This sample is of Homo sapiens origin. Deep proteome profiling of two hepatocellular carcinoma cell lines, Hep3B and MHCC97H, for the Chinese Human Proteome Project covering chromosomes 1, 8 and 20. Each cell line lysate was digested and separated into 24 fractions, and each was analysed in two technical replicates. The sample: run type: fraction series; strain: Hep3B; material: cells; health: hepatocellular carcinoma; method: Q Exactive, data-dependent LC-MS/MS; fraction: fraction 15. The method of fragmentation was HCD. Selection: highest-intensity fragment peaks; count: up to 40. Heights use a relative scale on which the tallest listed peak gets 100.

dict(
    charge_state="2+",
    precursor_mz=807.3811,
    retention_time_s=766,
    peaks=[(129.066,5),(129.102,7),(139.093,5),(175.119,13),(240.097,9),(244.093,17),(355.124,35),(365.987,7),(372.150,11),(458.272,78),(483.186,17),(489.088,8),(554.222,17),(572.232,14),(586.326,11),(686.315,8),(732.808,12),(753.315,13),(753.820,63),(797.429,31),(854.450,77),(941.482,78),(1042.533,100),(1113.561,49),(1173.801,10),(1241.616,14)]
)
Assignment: ENQ[Deamidated]QATSGPNQPSVR - favoured, 80% or EN[Deamidated]QQATSGPNQPSVR - outside chance, 10% or ENQQ[Deamidated]ATSGPNQPSVR - outside chance, 5%
Species: Homo sapiens
Observed mass: 1612.748 Da
Fragment assignments for the first candidate:
175.119 → y1
458.272 → y4
586.326 → y5
797.429 → y7
854.450 → y8
941.482 → y9
1042.533 → y10
1113.561 → y11
1241.616 → y12
244.093 → b2
572.232 → b5
355.124 → b3-H2O
483.186 → b4-H2O
554.222 → b5-H2O
372.150 → internal NQ[Deamidated]Q